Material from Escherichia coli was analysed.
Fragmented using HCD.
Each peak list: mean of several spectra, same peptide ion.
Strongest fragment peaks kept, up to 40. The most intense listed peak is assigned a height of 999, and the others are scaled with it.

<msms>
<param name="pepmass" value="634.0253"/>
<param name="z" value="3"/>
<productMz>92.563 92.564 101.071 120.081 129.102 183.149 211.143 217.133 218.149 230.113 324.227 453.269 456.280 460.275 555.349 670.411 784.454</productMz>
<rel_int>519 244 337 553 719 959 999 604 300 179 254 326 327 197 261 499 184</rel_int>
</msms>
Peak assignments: y1-H2O at 129.102 | immonium F at 120.081 | y6 at 670.411 | immonium Q at 101.071 | b4 at 456.280 | int(PLIE) at 453.269 | y2 at 218.149 | b5 at 555.349 | int(PLI) at 324.227 | y4 at 460.275 | b7 at 784.454
Sequence: KLDVVTQVCPFPLIEAK
Certainty: highly likely, 90%
Modifications: none
Theoretical neutral mass: 1899.0540 Da
Explained intensity: 53%
Bonds covered: 6 of 16
Protein: Putative sulfur carrier protein TsuB (tsuB, P33014)
Organism: Escherichia coli